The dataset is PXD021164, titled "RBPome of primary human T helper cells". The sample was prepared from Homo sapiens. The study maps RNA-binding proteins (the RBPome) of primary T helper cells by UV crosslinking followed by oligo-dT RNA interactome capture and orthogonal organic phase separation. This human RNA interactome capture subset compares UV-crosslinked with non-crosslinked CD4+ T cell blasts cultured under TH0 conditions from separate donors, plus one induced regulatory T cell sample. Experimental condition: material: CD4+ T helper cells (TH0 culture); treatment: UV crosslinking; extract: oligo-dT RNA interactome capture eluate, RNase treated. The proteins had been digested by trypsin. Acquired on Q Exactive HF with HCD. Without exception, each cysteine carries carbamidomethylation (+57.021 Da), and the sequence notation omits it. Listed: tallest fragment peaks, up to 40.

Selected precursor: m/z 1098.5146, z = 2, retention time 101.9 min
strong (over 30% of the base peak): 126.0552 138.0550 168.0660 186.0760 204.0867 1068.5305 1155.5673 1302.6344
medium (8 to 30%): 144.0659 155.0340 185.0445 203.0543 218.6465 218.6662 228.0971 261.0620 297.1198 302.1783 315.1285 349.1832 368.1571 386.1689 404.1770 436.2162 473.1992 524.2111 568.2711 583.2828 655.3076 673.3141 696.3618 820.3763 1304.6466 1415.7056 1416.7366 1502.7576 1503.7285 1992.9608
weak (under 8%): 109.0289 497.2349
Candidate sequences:
1) SASSASSLFSPSSTLFSSSR, carrying O-linked sugar of composition HexNAc1 (+203.079 Da) at an undetermined site (90%)
Peaks accounted for:
ion	m/z
y3	349.1832
y4	436.2162
y5	583.2828
y6	696.3618
y10	1068.5305
y11	1155.5673
y12	1302.6344
y13	1415.7056
y14	1502.7576
b5	404.1770
b3-H2O	228.0971
b4-H2O	315.1285
b5-H2O	386.1689
b6-H2O	473.1992
b8-H2O	673.3141
b9-H2O	820.3763
ox HexNAc fragment	138.0550
ox HexNAc fragment	144.0659
ox HexNAc-2H2O	168.0660
ox HexNAc-H2O	186.0760
ox HexNAc	204.0867
Y0	1992.9608